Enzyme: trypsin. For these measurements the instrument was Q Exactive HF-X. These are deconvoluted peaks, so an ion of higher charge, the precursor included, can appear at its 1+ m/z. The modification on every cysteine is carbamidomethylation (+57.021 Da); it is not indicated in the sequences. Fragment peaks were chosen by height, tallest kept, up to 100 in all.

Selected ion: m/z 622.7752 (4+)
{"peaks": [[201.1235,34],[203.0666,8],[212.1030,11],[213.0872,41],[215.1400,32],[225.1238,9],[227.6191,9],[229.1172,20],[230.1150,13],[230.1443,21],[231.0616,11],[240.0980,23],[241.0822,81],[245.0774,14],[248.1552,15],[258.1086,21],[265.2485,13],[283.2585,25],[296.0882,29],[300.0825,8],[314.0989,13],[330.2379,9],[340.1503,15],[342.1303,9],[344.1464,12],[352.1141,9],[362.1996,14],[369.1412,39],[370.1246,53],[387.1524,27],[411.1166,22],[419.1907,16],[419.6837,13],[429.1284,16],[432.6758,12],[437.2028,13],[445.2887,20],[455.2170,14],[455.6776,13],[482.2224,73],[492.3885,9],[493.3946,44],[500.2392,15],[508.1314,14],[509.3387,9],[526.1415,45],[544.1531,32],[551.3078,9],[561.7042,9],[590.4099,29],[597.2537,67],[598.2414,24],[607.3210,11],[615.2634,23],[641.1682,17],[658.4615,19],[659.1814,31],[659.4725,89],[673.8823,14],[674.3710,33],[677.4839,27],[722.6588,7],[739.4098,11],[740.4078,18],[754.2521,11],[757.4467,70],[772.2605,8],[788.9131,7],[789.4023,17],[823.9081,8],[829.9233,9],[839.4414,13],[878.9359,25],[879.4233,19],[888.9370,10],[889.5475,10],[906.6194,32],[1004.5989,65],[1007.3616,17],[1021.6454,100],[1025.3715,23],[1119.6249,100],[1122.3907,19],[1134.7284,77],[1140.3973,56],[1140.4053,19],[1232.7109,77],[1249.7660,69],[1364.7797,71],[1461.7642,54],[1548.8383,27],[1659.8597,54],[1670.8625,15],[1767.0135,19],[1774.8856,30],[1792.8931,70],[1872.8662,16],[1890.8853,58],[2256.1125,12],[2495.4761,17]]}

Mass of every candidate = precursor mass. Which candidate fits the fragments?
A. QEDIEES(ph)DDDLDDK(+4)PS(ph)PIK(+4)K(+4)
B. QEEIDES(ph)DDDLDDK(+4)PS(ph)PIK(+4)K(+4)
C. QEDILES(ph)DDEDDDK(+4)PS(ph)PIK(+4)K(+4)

Which one? B, QEEIDES(ph)DDDLDDK(+4)PS(ph)PIK(+4)K(+4).

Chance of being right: 99%
Explained peaks:
y2: 283.2585
y4: 493.3946
y6: 757.4467
y7++: 445.2887
y8: 1004.5989
y9: 1119.6249
y10: 1232.7109
y11++: 674.3710
y13++: 789.4023
b2: 258.1086
b3: 387.1524
b4: 500.2392
b5: 615.2634
y2-H2O: 265.2485
y6-H3PO4: 659.4725
y6-H3PO4++: 330.2379
y8-H3PO4: 906.6194
y9-H3PO4: 1021.6454
y9-H2O++: 551.3078
y10-H3PO4: 1134.7284
y11-H3PO4: 1249.7660
y12-H3PO4: 1364.7797
y14-H3PO4++: 823.9081
y16-H3PO4: 1890.8853
b2-H2O: 240.0980
b2-NH3: 241.0822
b3-H2O: 369.1412
b3-NH3: 370.1246
b4-H2O: 482.2224
b5-H2O: 597.2537
b5-NH3: 598.2414
a2: 230.1150
internal ID-CO: 201.1235
internal DD-CO: 203.0666
internal ID: 229.1172
internal DD: 231.0616
internal DE: 245.0774
internal DK(+4): 248.1552
internal DDL: 344.1464
internal PS(ph)PIK(+4): 607.3210